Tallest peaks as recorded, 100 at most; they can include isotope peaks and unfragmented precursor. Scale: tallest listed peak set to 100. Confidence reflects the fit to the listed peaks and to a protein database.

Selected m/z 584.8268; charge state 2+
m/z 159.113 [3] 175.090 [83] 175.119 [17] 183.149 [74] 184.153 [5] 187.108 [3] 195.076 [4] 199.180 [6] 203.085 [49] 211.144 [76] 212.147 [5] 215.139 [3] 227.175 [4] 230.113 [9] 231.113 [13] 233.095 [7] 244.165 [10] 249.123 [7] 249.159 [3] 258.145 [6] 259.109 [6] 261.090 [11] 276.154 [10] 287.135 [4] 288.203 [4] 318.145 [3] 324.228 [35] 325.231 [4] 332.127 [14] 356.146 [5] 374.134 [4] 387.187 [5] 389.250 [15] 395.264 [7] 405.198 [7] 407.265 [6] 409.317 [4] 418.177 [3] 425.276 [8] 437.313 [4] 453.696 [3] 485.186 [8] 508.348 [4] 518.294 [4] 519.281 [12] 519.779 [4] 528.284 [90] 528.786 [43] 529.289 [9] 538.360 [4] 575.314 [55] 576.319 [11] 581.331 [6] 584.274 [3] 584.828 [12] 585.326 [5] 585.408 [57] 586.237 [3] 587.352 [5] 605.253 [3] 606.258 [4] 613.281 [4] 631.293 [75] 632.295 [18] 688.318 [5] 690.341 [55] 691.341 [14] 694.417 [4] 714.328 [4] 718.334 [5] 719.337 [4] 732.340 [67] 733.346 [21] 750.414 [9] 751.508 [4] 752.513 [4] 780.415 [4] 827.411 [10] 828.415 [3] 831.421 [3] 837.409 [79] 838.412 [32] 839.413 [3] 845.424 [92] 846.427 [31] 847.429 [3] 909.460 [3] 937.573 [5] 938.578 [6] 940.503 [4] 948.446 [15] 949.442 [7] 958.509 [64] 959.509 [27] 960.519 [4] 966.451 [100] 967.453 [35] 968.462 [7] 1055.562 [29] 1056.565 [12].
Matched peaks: 276.154 is y2 +EK, 405.198 is y3 +E, 631.293 is y5 +PE, 732.340 is y6 +T, 845.424 is y7 +L, 958.509 is y8 +L, 1055.562 is y9 +P, 528.284 is y9++, 211.144 is b2 +IP, 324.228 is b3 +L, 437.313 is b4 +L, 538.360 is b5 +T, 258.145 is y2-H2O, 387.187 is y3-H2O, 613.281 is y5-H2O, 714.328 is y6-H2O, 827.411 is y7-H2O, 940.503 is y8-H2O, 519.281 is y9-H2O++, 183.149 is a2, 409.317 is a4, 584.828 is precursor++, 199.180 is int(LL-CO), 215.139 is int(LT), 227.175 is int(LL), 356.146 is int(PEE), 425.276 is int(PLLT), 485.186 is int(PEEE), 184.153 is a2 isotope, 212.147 is b2 isotope, 325.231 is b3 isotope, 519.779 is y9-H2O++ isotope, 528.786 is y9++ isotope, 529.289 is y9++ 2nd isotope, 585.326 is precursor++ isotope, 632.295 is y5 isotope, 733.346 is y6 isotope, 828.415 is y7-H2O isotope, 846.427 is y7 isotope, 847.429 is y7 2nd isotope, 959.509 is y8 isotope, 960.519 is y8 2nd isotope, 1056.565 is y9 isotope
Hits: {"IPLLTPEEEK": "99%"}
Chemical formula: C53H89N11O18; Precursor error: +0.3 ppm; Intensity explained: 52%; Backbone bonds with an ion: 7 of 9; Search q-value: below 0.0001; Protein match: RNA polymerase sigma factor RpoS (rpoS, O67437); Protein positions: 20-29; Species: Aquifex aeolicus; Measured neutral mass: 1167.639 Da; Residues whose order the peaks leave open: P6-E7, E9-K10
Another precursor seems to contribute: AMEFDGETIR, 2+, precursor 584.77. Ions: 175.119 is y1, 203.085 is b2, 288.203 is y2, 332.127 is b3, 389.250 is y3, 518.294 is y4, 575.314 is y5, 690.341 is y6, 837.409 is y7, 966.451 is y8

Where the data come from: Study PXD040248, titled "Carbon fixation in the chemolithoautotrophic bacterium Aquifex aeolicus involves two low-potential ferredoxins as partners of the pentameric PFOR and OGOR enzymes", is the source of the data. The sample originates from Aquifex aeolicus. The sample: strain: VF5; material: cells; medium: SME mineral medium with thiosulfate under H2/CO2; time: late exponential phase; extract: total protein extract (5% SDS), S-Trap digestion. Proteins were digested with trypsin. Acquisition details: instrument Q Exactive, fragmentation HCD.